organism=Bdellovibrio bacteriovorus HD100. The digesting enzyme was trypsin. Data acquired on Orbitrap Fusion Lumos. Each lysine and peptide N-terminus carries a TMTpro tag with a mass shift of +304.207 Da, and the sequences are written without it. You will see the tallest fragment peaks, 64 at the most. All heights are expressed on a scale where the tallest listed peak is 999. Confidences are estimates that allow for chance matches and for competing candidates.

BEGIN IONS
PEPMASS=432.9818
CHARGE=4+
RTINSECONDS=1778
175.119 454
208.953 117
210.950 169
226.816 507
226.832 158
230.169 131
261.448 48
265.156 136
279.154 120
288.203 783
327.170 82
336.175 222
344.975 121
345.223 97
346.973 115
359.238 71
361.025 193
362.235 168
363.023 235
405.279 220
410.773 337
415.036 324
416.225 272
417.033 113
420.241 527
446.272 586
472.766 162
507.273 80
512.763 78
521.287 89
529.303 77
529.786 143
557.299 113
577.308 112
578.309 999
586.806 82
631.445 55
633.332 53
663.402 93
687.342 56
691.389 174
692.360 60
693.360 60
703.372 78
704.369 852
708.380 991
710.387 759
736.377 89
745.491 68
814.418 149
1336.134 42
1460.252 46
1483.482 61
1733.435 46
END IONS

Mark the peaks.
175.119 y1 +R, 416.225 y7^2, 472.766 y8^2 +L, 529.786 y9^2 +N, 586.806 y10^2 +N, 420.241 b1 +D, 557.299 b2 +H, 279.154 b2^2, 336.175 b3^2 +N, 814.418 y7-NH3, 327.170 b3-H2O^2, 512.763 b7-H2O^2, 529.303 a2

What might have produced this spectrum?
  DHNNLGSNELRR (99%)

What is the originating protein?
histidine kinase (Bd1506, Q6MMW7), residues 174 to 185.

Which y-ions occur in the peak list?
y1, y7, y8, y9 and y10.

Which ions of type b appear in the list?
b1, b2 and b3.

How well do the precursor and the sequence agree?
Computed m/z 432.9820, giving -0.4 ppm error.